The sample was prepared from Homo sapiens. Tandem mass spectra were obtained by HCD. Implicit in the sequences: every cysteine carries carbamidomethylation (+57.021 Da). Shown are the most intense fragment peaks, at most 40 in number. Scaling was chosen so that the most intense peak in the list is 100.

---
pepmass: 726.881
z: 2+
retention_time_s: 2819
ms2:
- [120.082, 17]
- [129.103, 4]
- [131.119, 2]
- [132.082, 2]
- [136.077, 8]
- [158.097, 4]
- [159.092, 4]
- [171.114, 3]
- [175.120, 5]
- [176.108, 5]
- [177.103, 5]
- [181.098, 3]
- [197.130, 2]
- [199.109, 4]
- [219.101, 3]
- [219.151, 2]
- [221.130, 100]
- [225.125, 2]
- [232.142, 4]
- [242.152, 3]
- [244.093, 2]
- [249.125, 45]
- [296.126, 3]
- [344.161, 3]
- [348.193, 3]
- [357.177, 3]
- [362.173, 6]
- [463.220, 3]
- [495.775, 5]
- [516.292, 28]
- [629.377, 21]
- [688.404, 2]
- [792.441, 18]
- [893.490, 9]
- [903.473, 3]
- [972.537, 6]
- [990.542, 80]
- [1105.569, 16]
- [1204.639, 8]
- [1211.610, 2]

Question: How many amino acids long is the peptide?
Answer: The peptide has 13 residues.

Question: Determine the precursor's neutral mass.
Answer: It comes to 1451.747 Da, via (m/z − 1.00728) × 2.

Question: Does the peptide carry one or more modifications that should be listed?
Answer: No reportable modification.

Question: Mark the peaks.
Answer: 175.12 (y1 +R); 232.14 (y2 +G); 516.29 (y5 +GNI); 629.38 (y6 +I); 792.44 (y7 +Y); 893.49 (y8 +T); 990.54 (y9 +P); 495.78 (y9(2+)); 1105.57 (y10 +D); 1204.64 (y11 +V); 249.13 (b2 +TF); 348.19 (b3 +V); 463.22 (b4 +D); 972.54 (y9-18); 221.13 (a2); 171.11 (internal-IG); 181.10 (internal-PT-18); 199.11 (internal-PT); 362.17 (internal-FVD); 120.08 (F immonium); 136.08 (Y immonium)

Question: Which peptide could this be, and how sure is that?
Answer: TFVDPTYIGNIGR (very strong)

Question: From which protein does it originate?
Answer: Histone-lysine N-methyltransferase SETMAR (SETMAR, Q53H47), residues 208 to 220.

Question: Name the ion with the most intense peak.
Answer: The ion a2 accounts for m/z 221.130: the first 2 residues (TF), charge 1+, minus CO.

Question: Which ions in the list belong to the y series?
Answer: y1, y2, y5, y6, y7, y8, y9, y10 and y11.